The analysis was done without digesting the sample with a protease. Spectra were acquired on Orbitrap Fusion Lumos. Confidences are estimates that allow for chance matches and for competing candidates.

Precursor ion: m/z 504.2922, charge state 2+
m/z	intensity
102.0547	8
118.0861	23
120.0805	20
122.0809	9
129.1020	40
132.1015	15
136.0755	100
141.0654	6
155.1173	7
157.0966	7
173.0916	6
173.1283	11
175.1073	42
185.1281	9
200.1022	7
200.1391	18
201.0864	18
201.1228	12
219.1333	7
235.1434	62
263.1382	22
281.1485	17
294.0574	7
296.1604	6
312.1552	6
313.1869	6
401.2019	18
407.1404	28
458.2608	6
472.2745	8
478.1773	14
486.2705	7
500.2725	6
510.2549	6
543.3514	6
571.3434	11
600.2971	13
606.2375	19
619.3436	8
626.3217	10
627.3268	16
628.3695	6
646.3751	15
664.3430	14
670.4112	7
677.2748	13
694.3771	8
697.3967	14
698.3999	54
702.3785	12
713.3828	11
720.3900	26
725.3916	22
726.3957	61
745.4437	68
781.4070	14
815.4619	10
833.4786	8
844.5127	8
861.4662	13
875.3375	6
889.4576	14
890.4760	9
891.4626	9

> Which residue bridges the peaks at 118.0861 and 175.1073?
The residue matching the gap of 57.0212 is glycine (G), residue mass 57.0215.

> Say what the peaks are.
y1 +V at 118.09, y2 +G at 175.11, y6 at 646.38, y7 +V at 745.44, y8 +V at 844.51, b2 +YV at 263.14, b5 +VKE at 619.34, b6 +T at 720.39, b7 +I at 833.48, y2-H2O at 157.10, y5-H2O at 500.27, y6-H2O at 628.37, b6-H2O at 702.38, b7-H2O at 815.46, a2 at 235.14, internal ETIG at 401.20, internal VKET at 458.26, internal KETI at 472.27, immonium E at 102.05, immonium Y at 136.08

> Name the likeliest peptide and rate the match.
YVVKETIGV - 99%